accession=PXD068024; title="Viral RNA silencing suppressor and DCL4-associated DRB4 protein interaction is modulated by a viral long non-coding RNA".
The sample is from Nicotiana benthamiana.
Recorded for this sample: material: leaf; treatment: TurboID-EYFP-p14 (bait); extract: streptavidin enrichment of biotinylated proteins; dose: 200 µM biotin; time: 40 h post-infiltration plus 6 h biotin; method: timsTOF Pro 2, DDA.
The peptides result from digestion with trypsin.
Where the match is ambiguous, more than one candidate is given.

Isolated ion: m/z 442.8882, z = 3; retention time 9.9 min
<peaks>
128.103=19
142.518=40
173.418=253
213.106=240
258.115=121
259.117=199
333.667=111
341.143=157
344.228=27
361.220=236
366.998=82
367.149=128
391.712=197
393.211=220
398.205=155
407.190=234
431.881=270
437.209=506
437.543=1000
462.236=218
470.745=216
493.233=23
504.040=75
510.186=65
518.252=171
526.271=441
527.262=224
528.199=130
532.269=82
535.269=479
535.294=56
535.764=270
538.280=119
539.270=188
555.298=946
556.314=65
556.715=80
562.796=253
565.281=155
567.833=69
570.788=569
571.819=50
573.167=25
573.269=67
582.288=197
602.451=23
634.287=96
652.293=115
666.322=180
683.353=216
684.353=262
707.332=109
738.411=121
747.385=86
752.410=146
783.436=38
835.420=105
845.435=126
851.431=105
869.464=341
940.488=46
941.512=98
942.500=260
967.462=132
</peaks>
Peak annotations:
555.298: y5
570.788: y11^2
437.209: precursor-NH3^3
535.269: y10^2
526.271: y10-H2O^2
869.464: y8
361.220: y3
462.236: y9-NH3^2
470.745: y9^2
683.353: y6
391.712: y7^2
666.322: y6-NH3
538.280: y5-NH3
333.667: y6-NH3^2
851.431: y8-H2O
940.488: y9
First choice: WAEASVQHGSVR
Conf.: 0.99
Other candidates: -
Chemical formula: C57H87N19O18 | Share of listed intensity explained: 41% | Cleavages seen: 8 of 11 | Measured neutral mass: 1325.643 Da | Residues whose order the peaks leave open: H8-G9, S10-R12